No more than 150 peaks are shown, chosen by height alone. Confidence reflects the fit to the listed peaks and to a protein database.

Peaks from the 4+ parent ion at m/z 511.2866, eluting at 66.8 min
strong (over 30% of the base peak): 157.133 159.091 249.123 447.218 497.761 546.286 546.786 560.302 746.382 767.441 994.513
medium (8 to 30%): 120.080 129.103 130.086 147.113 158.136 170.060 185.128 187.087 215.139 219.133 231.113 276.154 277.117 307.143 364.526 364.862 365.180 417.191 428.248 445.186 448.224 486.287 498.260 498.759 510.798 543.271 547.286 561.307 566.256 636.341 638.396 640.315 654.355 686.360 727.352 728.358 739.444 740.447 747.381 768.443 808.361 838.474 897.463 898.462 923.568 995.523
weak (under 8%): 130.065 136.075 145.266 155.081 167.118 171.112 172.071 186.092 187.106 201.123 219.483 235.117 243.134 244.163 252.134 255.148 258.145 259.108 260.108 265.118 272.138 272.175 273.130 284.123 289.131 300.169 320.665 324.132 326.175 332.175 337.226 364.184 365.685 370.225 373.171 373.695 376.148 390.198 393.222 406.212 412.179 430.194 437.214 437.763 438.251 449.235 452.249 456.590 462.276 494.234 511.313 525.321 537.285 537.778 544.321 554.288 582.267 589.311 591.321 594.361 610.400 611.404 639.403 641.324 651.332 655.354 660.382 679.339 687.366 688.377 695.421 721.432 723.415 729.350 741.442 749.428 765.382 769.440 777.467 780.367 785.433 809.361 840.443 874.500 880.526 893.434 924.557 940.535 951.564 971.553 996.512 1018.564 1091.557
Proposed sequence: ALEGLRPTIPPGISPHVC(cam)K (confidence 0.99)
Modified residues: carbamidomethylation on C18; Calculated monoisotopic mass: 2041.1143 Da; Matched intensity: 35%; Cleavages seen: 12 of 18; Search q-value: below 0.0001; Protein match: Scaffold protein ILK (ILK, Q13418); Residues the ladder does not order: A1-L2, E3-T8
Identified fragments: y_1-H2O+ (129.103); y_1-NH3+ (130.086); y_1+ (147.113); a_2+ (157.133); a_2+ M+1 (158.136); b_2-H2O+ (167.118); b_2+ (185.128); PPG internal (252.134); GIS internal (258.145); y_4++ (272.138); y_2-H2O+ (289.131); y_2+ (307.143); y_5++ (320.665); y_9+++ (332.175); y_6++ (364.184); y_10+++ (364.526); y_10+++ M+1 (364.862); y_3+ (406.212); y_8++ (449.235); PPGIS internal (452.249); y_9++ (497.761); y_9++ M+1 (498.260); y_9++ M+2 (498.759); y_10-H2O++ (537.285); y_10-NH3++ (537.778); y_4+ (543.271); y_10++ (546.286); y_10++ M+1 (546.786); y_10++ M+2 (547.286); PGISPH internal (589.311); y_5+ (640.315); y_5+ M+1 (641.324); y_6+ (727.352); y_6+ M+1 (728.358); b_8+ (838.474); y_7+ (840.443); y_8+ (897.463); y_8+ M+1 (898.462); a_9+ (923.568); b_9+ (951.564); y_9+ (994.513); y_9+ M+1 (995.523); y_10+ (1091.557)

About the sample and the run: organism=Homo sapiens. Experimental condition: material: L-PRF conditioned medium; extract: conditioned medium, 3 kDa ultrafiltration. The digest was prepared with trypsin. Spectra were recorded on LTQ Orbitrap Elite using HCD fragmentation.